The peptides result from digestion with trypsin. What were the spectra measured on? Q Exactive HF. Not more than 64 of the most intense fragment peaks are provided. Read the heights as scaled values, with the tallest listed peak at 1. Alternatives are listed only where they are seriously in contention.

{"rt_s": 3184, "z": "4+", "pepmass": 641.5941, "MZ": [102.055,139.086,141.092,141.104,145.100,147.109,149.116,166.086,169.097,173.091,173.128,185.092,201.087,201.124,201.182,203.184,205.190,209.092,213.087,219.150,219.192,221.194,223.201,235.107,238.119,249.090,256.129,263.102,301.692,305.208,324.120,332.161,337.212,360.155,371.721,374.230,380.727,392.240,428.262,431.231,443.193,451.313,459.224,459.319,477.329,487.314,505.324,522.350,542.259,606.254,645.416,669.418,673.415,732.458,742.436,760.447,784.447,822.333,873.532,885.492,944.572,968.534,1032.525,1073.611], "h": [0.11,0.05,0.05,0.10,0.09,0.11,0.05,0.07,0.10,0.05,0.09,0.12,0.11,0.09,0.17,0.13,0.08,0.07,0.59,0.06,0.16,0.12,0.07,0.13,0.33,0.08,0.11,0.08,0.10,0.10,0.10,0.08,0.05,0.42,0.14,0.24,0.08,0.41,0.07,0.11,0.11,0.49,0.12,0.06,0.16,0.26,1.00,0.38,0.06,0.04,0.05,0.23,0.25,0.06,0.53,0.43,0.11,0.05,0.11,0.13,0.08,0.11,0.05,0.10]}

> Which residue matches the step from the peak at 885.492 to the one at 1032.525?
A residue mass of 147.035, that of methionine (M) with oxidation, matches the observed gap of 147.033.

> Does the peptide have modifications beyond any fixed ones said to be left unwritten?
Yes, this peptide carries an iTRAQ 8-plex tag on the N-terminus, oxidation on M13 and an iTRAQ 8-plex tag on K18.

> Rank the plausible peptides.
(+304.21)-SLPASLAEPDFVM(+15.99)TDFAK(+304.21), almost certain

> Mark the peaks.
| m/z | ion |
|---|---|
| 451.313 | y(1)+ |
| 522.350 | y(2)+ |
| 669.418 | y(3)+ |
| 784.447 | y(4)+ |
| 885.492 | y(5)+ |
| 1032.525 | y(6)+ |
| 392.240 | b(1)+ |
| 505.324 | b(2)+ |
| 673.415 | b(4)+ |
| 760.447 | b(5)+ |
| 873.532 | b(6)+ |
| 944.572 | b(7)+ |
| 1073.611 | b(8)+ |
| 968.534 | y(6)-CH4SO+ |
| 487.314 | b(2)-H2O+ |
| 742.436 | b(5)-H2O+ |
| 477.329 | a(2)+ |
| 645.416 | a(4)+ |
| 169.097 | internal PA |
| 173.091 | internal AE-CO |
| 173.128 | internal SL-CO |
| 185.092 | internal PD-CO |
| 201.087 | internal AE |
| 201.124 | internal SL |
| 213.087 | internal PD |
| 235.107 | internal DF-CO |
| 238.119 | internal PAS-H2O |
| 249.090 | internal M(+15.99)T |
| 256.129 | internal PAS |
| 263.102 | internal DF |
| 360.155 | internal PDF |
| 459.224 | internal PDFV |
| 606.254 | internal PDFVM(+15.99) |
| 102.055 | E immonium |
| 305.208 | whole tag |

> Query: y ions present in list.
y1, y2, y3, y4, y5 and y6.